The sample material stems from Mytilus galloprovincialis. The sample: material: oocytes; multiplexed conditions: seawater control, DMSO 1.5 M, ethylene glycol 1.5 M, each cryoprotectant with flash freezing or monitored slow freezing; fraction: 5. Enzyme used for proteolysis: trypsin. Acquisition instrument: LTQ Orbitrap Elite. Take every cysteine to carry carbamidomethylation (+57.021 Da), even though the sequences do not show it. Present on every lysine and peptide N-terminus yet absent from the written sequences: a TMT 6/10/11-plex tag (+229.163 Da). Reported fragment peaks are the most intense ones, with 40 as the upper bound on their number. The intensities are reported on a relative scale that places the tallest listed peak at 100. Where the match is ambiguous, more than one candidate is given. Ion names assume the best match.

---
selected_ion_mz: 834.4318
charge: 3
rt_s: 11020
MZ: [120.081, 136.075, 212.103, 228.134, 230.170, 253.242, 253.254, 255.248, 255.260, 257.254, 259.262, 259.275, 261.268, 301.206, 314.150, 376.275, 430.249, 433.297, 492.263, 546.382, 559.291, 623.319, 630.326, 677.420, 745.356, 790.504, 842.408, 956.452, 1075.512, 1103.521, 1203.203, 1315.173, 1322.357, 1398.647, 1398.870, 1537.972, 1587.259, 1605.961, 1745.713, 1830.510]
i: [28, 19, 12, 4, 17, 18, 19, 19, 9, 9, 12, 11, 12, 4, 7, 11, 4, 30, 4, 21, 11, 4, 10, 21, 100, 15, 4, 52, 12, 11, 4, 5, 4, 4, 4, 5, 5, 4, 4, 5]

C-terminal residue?
Lysine (K)

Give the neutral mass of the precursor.
2500.274 Da; that is (m/z − 1.00728) times 3.

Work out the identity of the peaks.
120.081 Imm-F | 136.075 Imm-Y | 212.103 int. PN | 228.134 int. NL | 230.170 cleaved tag | 301.206 b1 | 376.275 y1 | 430.249 b2 | 433.297 y2 | 546.382 y3 | 559.291 b3 | 630.326 b4 | 677.420 y4 | 745.356 b5 | 790.504 y5 | 842.408 b6 | 956.452 b7 | 1103.521 b8

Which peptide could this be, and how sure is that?
1. AEEADPNFYSMNLLMLGK (prob. 0.99)

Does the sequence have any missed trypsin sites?
The peptide contains none.

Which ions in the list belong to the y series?
y1, y2, y3, y4 and y5.